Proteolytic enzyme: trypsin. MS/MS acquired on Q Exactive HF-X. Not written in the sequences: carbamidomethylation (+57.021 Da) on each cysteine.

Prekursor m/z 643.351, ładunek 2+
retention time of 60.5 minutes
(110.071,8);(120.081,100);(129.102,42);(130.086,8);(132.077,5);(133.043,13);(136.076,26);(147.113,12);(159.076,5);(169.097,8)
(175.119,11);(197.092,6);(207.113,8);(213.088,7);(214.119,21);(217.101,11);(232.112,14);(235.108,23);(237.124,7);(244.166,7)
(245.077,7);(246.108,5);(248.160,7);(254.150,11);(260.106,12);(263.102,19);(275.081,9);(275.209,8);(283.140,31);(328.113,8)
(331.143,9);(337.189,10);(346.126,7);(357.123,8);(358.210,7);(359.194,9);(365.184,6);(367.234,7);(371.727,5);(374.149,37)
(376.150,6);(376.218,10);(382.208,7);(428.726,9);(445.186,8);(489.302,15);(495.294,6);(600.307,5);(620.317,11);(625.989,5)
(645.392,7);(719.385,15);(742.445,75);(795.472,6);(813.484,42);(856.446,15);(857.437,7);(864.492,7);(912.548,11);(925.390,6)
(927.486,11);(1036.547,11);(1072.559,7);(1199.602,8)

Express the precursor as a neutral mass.
Neutral mass = 2 × (m/z − 1.00728) = 1284.687 Da.

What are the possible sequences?
* VNCVAPGVIQTK, probability 0.99

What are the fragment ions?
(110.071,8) n/a;(120.081,100) n/a;(129.102,42) y1-H2O;(130.086,8) y1-NH3;(132.077,5) n/a;(133.043,13) Imm-C(cam);(136.076,26) n/a;(147.113,12) y1;(159.076,5) n/a;(169.097,8) n/a
(175.119,11) n/a;(197.092,6) b2-NH3;(207.113,8) n/a;(213.088,7) n/a;(214.119,21) b2;(217.101,11) n/a;(232.112,14) n/a;(235.108,23) n/a;(237.124,7) n/a;(244.166,7) n/a
(245.077,7) n/a;(246.108,5) n/a;(248.160,7) y2;(254.150,11) int PGV;(260.106,12) n/a;(263.102,19) n/a;(275.081,9) n/a;(275.209,8) n/a;(283.140,31) n/a;(328.113,8) n/a
(331.143,9) int CVA;(337.189,10) n/a;(346.126,7) n/a;(357.123,8) b3-NH3;(358.210,7) y3-H2O;(359.194,9) y3-NH3;(365.184,6) n/a;(367.234,7) int PGVI;(371.727,5) y7^2;(374.149,37) b3
(376.150,6) n/a;(376.218,10) y3;(382.208,7) n/a;(428.726,9) n/a;(445.186,8) int NCVA;(489.302,15) y4;(495.294,6) int PGVIQ;(600.307,5) n/a;(620.317,11) n/a;(625.989,5) n/a
(645.392,7) y6;(719.385,15) n/a;(742.445,75) y7;(795.472,6) y8-H2O;(813.484,42) y8;(856.446,15) n/a;(857.437,7) n/a;(864.492,7) n/a;(912.548,11) y9;(925.390,6) n/a
(927.486,11) n/a;(1036.547,11) n/a;(1072.559,7) n/a;(1199.602,8) n/a

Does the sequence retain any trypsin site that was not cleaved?
None were missed.

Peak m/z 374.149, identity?
m/z 374.149 corresponds to b3, i.e. the first 3 residues (VNC), charge 1+.

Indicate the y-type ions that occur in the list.
y1, y2, y3, y4, y6, y7, y8 and y9.

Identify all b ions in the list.
b2 and b3.